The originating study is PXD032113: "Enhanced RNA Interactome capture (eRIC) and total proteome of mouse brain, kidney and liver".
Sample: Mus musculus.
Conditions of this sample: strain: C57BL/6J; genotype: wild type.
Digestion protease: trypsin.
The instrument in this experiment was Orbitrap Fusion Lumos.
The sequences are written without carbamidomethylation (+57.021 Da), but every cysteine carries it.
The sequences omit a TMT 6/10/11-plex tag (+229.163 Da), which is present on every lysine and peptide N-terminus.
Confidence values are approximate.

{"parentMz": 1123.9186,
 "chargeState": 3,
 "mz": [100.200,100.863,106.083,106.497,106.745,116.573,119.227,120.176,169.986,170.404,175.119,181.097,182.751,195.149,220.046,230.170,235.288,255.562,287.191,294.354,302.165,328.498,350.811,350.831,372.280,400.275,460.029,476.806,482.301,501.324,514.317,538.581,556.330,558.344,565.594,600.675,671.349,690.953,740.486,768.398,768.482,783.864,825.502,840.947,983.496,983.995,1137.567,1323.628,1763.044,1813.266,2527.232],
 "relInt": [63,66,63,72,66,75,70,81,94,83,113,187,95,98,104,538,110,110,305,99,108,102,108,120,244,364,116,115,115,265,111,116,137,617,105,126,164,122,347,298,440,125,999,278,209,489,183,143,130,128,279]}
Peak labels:
| m/z | ion |
|---|---|
| 175.119 | y_1+ +R |
| 671.349 | y_7+ |
| 768.398 | y_8+ +P |
| 1137.567 | y_13+ |
| 1323.628 | y_15+ +GE |
| 840.947 | y_16++ +K |
| 983.496 | y_19++ +P[+15.9949]GD |
| 287.191 | b_1+ +G |
| 400.275 | b_2+ +L |
| 501.324 | b_3+ +T |
| 558.344 | b_4+ +G |
| 768.482 | b_6+ +PI |
| 825.502 | b_7+ +G |
| 2527.232 | y_26-H2O+ |
| 372.280 | a_2+ |
| 740.486 | a_6+ |
| 230.170 | cleaved tag |
First choice: GLTGPIGP[+15.9949]P[+15.9949]GPAGAP[+15.9949]GDKGEAGPSGPP[+15.9949]GPTGAR
Estimated confidence: long shot, 15%
Competing matches: GLTGPIGPP[+15.9949]GP[+15.9949]AGAP[+15.9949]GDKGEAGPSGPP[+15.9949]GPTGAR, long shot, 15%; something unlisted, likely, 70%